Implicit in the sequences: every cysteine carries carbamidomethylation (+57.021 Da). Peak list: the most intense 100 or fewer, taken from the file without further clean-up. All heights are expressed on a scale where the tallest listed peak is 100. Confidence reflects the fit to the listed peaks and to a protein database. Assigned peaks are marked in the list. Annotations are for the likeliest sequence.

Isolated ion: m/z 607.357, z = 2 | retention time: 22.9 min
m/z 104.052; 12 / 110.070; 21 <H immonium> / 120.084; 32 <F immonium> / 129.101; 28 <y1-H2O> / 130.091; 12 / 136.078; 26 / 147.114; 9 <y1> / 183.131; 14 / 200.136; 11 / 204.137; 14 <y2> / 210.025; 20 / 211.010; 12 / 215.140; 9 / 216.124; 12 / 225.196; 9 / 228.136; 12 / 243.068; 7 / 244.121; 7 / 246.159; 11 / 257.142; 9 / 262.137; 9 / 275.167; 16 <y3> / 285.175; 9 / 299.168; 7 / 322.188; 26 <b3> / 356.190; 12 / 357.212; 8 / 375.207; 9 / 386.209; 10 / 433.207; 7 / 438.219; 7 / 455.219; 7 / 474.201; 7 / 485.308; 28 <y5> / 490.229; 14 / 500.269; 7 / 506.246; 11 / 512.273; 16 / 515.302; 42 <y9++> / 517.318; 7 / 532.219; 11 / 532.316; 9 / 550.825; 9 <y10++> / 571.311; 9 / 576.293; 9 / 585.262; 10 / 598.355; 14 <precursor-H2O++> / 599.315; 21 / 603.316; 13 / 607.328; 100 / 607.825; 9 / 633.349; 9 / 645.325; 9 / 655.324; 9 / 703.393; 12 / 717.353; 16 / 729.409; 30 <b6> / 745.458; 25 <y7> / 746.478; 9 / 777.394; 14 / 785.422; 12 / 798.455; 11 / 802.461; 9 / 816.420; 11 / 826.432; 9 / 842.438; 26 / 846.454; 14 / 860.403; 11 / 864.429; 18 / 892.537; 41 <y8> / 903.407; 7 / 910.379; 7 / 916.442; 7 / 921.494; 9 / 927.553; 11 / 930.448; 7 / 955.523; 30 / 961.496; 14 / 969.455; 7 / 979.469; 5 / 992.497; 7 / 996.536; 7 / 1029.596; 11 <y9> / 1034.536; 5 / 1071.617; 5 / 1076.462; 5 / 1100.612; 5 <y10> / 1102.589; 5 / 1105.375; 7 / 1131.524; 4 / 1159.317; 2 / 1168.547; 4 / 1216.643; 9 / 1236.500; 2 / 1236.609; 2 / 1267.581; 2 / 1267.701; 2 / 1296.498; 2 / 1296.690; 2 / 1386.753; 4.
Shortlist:
1. IAHFFLPIAGK, 0.99
Elemental formula: C61H92N14O12 | Monoisotopic mass: 1212.7019 Da | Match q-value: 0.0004

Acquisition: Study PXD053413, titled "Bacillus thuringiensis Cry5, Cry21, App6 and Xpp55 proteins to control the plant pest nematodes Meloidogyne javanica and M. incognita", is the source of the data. The material is from Bacillus thuringiensis. The digesting enzyme was trypsin. Which instrument? TripleTOF 6600.